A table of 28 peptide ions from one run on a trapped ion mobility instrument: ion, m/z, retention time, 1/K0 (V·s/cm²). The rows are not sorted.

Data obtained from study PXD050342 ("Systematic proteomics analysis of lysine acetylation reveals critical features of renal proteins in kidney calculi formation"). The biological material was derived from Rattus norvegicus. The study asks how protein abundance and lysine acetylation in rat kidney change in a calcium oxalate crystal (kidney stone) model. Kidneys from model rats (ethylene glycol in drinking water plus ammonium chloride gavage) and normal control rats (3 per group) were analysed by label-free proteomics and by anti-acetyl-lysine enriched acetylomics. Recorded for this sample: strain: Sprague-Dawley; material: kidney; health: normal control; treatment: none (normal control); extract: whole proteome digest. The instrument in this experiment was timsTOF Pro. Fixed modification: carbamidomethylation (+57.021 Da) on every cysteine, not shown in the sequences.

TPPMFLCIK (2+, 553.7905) RT 62.6 min; 1/K0 = 0.888
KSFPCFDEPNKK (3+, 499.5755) RT 18.4 min; 1/K0 = 0.805
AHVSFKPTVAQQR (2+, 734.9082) RT 13.6 min; 1/K0 = 1.053
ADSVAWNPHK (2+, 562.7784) RT 14.7 min; 1/K0 = 0.937
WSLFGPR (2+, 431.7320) RT 59.4 min; 1/K0 = 0.784
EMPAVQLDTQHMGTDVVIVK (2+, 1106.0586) RT 62.6 min; 1/K0 = 1.268
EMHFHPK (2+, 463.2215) RT 7.9 min; 1/K0 = 0.842
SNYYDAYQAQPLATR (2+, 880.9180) RT 37.2 min; 1/K0 = 1.095
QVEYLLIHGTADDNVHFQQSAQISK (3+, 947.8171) RT 51.8 min; 1/K0 = 1.095
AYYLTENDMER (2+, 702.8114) RT 34.6 min; 1/K0 = 1.029
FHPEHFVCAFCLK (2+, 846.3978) RT 50.4 min; 1/K0 = 1.121
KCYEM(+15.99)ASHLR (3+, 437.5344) RT 7.6 min; 1/K0 = 0.761
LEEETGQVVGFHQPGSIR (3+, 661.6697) RT 37.6 min; 1/K0 = 0.952
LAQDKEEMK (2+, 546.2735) RT 6.7 min; 1/K0 = 0.904
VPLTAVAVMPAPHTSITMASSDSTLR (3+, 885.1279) RT 67.3 min; 1/K0 = 1.117
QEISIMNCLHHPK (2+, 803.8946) RT 32.5 min; 1/K0 = 1.120
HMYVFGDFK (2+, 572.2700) RT 46.2 min; 1/K0 = 0.934
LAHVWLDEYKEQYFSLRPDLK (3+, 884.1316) RT 65.5 min; 1/K0 = 1.091
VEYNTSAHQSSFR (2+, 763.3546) RT 12.1 min; 1/K0 = 1.053
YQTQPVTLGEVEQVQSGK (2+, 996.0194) RT 47.3 min; 1/K0 = 1.183
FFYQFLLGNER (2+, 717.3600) RT 79.1 min; 1/K0 = 1.012
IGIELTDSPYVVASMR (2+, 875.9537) RT 74.7 min; 1/K0 = 1.142
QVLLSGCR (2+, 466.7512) RT 19.5 min; 1/K0 = 0.846
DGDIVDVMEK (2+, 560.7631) RT 42.9 min; 1/K0 = 0.883
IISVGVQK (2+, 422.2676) RT 22.5 min; 1/K0 = 0.778
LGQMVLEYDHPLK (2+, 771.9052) RT 47.9 min; 1/K0 = 1.098
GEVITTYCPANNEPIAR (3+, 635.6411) RT 40.8 min; 1/K0 = 0.834
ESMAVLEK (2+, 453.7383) RT 22.5 min; 1/K0 = 0.812